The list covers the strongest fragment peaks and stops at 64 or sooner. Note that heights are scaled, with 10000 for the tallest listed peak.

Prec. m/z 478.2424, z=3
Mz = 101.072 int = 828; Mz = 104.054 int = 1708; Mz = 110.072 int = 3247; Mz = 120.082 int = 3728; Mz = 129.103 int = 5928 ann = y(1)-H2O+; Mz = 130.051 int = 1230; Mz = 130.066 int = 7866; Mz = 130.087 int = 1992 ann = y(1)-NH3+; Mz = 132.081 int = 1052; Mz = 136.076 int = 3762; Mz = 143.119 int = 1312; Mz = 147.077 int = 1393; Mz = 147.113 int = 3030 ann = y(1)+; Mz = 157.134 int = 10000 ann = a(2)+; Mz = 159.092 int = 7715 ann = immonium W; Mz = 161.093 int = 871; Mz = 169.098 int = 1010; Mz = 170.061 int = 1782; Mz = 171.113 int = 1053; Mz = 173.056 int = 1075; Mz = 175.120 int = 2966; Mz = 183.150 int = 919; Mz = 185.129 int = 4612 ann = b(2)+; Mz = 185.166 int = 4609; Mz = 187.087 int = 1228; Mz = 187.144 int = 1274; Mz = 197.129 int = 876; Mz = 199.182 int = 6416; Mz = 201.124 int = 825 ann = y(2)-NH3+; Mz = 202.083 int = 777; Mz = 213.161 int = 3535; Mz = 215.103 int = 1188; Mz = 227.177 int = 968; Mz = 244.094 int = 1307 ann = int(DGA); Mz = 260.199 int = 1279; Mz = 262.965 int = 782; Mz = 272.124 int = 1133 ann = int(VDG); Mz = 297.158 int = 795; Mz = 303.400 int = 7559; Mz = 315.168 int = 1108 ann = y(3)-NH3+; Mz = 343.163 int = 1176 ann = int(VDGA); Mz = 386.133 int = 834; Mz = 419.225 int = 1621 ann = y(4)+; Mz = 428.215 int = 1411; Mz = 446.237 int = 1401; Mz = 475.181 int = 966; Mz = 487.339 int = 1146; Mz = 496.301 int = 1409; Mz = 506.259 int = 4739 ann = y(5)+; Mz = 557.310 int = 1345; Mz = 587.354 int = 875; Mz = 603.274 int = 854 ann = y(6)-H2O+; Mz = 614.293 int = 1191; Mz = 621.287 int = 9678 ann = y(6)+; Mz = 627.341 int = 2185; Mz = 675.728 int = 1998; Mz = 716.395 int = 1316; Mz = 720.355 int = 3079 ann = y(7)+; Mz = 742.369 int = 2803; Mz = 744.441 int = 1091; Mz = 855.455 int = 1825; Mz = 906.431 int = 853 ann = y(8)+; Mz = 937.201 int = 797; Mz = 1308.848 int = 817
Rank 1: ALVDGAWVDSSNAK
Assignment confidence: 99%
Formula: C62H97N17O22 | Monoisotopic mass: 1431.6994 Da | Mass error: +4.2 ppm | Matched intensity: 40% | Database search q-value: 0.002 | Organism: Drosophila melanogaster | Neutral mass: 1431.705 Da | Order not fixed by the main ion series: A1-L2, V3-A6, S11-A13

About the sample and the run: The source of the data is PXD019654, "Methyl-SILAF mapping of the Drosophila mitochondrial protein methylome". The sample is from Drosophila melanogaster. Larvae grown on holidic food with light or isotope-labelled serine; total larval proteins reduced, alkylated, trypsin-digested, desalted on C18; LC-MS/MS on Q Exactive HF. Proteolysis was carried out with trypsin. Fragmentation | HCD.